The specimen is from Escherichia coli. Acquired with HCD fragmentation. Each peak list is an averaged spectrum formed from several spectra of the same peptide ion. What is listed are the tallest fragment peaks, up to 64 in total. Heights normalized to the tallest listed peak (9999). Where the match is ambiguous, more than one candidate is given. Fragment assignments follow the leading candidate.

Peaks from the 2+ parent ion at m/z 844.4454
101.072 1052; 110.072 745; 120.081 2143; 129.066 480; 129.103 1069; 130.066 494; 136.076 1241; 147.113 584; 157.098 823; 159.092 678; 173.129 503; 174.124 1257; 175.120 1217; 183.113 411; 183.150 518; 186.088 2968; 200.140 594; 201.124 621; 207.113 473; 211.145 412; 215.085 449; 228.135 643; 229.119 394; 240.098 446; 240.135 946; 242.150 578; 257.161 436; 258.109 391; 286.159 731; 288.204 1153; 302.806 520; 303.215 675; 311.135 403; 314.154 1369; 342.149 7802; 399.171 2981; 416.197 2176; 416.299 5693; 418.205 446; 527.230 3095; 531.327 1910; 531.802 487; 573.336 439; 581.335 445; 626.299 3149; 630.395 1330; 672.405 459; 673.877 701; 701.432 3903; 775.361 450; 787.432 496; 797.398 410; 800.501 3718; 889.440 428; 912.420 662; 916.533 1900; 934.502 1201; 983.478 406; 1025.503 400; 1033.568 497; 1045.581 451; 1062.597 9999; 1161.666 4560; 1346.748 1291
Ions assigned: {"y1 +K": 147.113, "y2 +R": 303.215, "y3 +L": 416.299, "y4 +D": 531.327, "y5 +V": 630.395, "y6 +A": 701.432, "y7 +V": 800.501, "y9 +FD": 1062.597, "y9²⁺": 531.802, "y10 +V": 1161.666, "y10²⁺": 581.335, "y12 +GQ": 1346.748, "y12²⁺": 673.877, "b3 +C[Pyro-carbamidomethyl]VV": 342.149, "b4 +G": 399.171, "b5 +Q": 527.230, "b6 +V": 626.299, "y1-H2O": 129.103, "a2": 215.085, "a3": 314.154, "int(VG)": 157.098, "int(GQ)": 186.088, "int(QV-CO)": 200.140, "int(DL-CO)": 201.124, "int(QV)": 228.135, "int(DL)": 229.119, "Q immonium": 101.072, "F immonium": 120.081}
Top hit: C[Pyro-carbamidomethyl]VVGQVFDVAVDLRK, 99%
Explained intensity: 72%